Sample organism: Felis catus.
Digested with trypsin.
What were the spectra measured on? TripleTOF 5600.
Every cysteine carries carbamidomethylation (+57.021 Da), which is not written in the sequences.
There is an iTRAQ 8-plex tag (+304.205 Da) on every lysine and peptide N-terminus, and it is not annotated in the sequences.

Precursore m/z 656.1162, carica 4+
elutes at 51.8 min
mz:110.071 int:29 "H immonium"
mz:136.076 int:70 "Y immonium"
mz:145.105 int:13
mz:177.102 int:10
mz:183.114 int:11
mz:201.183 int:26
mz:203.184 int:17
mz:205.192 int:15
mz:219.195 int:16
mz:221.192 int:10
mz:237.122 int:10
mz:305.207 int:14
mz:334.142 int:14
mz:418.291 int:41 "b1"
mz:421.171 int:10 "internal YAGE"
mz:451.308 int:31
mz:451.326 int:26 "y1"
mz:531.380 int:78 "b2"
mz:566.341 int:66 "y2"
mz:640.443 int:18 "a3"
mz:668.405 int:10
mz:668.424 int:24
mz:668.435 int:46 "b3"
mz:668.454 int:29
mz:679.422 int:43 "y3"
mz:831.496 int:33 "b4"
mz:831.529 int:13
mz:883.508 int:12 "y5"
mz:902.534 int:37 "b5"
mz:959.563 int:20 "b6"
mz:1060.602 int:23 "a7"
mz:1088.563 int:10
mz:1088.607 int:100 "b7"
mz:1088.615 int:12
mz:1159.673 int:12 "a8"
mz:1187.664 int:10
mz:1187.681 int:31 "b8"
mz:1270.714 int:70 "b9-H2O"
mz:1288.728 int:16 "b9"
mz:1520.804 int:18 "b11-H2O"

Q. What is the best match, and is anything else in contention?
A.
1) LLHYAGEVTYSVTGFLDK, 0.99

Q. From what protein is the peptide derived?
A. Myosin IC (MYO1C, A0ABI8ALD7), residues 552 to 569.